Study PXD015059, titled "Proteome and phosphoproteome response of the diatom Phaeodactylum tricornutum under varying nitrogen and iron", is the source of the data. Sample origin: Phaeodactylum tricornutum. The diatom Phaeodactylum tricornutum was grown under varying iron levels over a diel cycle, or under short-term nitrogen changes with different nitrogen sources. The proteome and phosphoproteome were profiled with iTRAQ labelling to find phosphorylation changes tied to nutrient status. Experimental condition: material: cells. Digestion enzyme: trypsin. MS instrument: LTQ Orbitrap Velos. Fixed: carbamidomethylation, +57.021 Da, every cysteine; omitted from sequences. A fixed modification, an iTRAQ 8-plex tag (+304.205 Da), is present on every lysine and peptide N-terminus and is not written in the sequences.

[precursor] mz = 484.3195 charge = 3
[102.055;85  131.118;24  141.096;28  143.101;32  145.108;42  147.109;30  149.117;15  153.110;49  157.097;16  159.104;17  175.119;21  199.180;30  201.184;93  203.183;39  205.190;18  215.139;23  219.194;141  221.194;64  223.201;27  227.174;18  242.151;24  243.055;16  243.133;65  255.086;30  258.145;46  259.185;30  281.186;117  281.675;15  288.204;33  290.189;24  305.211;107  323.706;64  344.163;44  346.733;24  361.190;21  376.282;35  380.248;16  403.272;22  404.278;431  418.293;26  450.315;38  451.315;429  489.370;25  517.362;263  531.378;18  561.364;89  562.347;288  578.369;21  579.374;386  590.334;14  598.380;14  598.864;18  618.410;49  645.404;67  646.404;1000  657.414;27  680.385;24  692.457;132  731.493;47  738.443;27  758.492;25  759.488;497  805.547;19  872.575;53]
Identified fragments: 451.32: y1 +K, 579.37: y2 +Q, 290.19: y2²⁺, 692.46: y3 +L, 346.73: y3²⁺, 805.55: y4 +L, 403.27: y4²⁺, 404.28: b1 +V, 517.36: b2 +I, 646.40: b3 +E, 759.49: b4 +L, 872.58: b5 +L, 561.36: y2-H2O, 562.35: y2-NH3, 281.68: y2-NH3²⁺, 376.28: a1, 489.37: a2, 618.41: a3, 731.49: a4, 199.18: int. LL-CO, 215.14: int. IE-CO, 227.17: int. LL, 242.15: int. LQ, 243.13: int. IE, 102.06: immonium E, 305.21: cleaved tag
Rank 1: VIELLQK 99%
Formula: C53[13C]14H119N15[15N]2O17
Precursor mass error: -0.9 ppm
Explained intensity: 75%
Source protein: Uncharacterized protein (PTTT1_LOCUS8744, A0A8J9T075)
Taxon: Phaeodactylum tricornutum
Neutral mass: 1449.937 Da